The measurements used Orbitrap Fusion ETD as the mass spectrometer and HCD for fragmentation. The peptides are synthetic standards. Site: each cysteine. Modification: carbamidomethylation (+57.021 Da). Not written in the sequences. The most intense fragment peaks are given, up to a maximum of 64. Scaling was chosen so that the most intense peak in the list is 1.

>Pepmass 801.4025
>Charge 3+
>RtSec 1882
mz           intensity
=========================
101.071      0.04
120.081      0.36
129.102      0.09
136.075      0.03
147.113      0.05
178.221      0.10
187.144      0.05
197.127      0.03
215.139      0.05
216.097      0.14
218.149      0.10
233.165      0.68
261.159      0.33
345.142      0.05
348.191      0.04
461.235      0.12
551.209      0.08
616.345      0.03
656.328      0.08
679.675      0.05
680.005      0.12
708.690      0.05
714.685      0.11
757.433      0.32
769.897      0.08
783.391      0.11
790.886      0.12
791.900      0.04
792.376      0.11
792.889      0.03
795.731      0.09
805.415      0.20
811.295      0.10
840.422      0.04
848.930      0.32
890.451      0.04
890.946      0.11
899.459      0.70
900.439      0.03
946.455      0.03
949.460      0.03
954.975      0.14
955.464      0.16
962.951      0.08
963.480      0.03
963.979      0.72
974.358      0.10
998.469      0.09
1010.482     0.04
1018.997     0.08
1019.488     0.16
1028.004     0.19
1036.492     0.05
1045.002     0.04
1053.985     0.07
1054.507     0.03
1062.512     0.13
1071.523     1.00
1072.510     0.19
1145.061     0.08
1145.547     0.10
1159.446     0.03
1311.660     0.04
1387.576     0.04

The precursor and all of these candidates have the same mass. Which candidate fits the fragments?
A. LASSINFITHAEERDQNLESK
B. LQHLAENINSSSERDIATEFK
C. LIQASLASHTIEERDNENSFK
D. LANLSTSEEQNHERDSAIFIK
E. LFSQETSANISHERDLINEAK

It's E: LFSQETSANISHERDLINEAK. Tally of matched b and y ions: 3 for A, 2 for B, 2 for C, 3 for D and 15 for E.

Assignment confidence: 99%
Matched peaks:
imm. Q 101.071
imm. F 120.081
y1-H2O+ 129.102
y1+ 147.113
internal SQ 216.097
y2+ 218.149
a2+ 233.165
b2+ 261.159
internal SQE 345.142
b3+ 348.191
y4+ 461.235
y11++ 656.328
y19+++ 714.685
y13++ 769.897
b14-NH3++ 792.376
b14-NH3++ iso1 792.889
parent-NH3+++ 795.731
y14++ 805.415
y15-NH3++ 840.422
y15++ 848.930
y16-H2O++ 890.451
y16-NH3++ 890.946
y16++ 899.459
y17-H2O++ 954.975
y17-NH3++ 955.464
y17++ 963.979
y18-H2O++ 1018.997
b18-H2O++ 1019.488
y18++ 1028.004
y19-H2O++ 1062.512
y19++ 1071.523
y20++ 1145.061
y20++ iso1 1145.547
y11+ 1311.660